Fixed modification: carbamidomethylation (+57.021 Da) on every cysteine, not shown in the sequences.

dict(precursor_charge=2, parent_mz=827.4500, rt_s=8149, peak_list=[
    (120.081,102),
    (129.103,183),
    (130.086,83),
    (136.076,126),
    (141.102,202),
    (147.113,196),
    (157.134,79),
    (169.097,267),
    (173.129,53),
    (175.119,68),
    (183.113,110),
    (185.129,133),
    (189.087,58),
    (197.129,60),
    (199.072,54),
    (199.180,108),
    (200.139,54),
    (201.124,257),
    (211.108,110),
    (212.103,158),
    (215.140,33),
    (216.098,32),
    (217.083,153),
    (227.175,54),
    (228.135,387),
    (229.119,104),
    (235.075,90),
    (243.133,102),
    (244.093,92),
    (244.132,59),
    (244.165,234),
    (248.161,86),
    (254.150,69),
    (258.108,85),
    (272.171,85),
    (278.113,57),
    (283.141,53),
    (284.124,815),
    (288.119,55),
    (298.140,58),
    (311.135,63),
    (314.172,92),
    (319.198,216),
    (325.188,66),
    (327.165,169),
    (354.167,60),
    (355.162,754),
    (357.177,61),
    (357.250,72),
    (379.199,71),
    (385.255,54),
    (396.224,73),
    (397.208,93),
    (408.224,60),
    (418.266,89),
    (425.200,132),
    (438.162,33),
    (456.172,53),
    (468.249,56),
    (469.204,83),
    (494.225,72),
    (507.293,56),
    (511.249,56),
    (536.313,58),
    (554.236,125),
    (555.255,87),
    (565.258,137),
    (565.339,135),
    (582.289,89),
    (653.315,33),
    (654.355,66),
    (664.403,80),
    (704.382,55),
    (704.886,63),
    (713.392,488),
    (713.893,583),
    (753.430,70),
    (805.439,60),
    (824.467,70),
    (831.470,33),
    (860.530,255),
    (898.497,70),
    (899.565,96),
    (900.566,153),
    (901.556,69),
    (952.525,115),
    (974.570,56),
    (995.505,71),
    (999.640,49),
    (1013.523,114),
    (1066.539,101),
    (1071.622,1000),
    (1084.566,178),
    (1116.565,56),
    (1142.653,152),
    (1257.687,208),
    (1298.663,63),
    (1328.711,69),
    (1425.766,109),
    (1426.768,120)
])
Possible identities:
- LNPADAPNPVVFVATK isolated at M+1, 90%
PTMs: none; Elemental formula: C76H121N19O22; Calculated monoisotopic mass: 1651.8934 Da; Intensity explained: 56%; From protein: Metastasis-associated protein MTA2 (MTA2, O94776); Organism: Homo sapiens; Residues the ladder does not order: L1-N2, P9-V10
Fragment matches:
immonium F 120.081
y1-18 129.103
y1-17 130.086
y1 147.113
a2 200.139
b2-17 211.108
b2 228.135
y2 248.161
int. ADA 258.108
int. NPA 283.141
int. PAD 284.124
y3 319.198
b3 325.188
int. PADA 355.162
b4-17 379.199
b4 396.224
int. PNPV 408.224
y4 418.266
b5-17 494.225
int. PNPVV 507.293
b5 511.249
y10^2 536.313
b6-17 565.258
y5 565.339
b6 582.289
y6 664.403
y14-18^2 704.382
y14-17^2 704.886
y14^2 713.392
y14^2 iso1 713.893
y8 860.530
y9 974.570
y10 1071.622
y11 1142.653
y12 1257.687
y13 1328.711
y14 1425.766
y14 iso1 1426.768

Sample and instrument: Origin (species): Homo sapiens. Sample details: material: cord blood-derived erythroid cells; fraction: SCX fraction 1; method: Q Exactive, label-free. Proteolysis: trypsin. Fragmentation: HCD.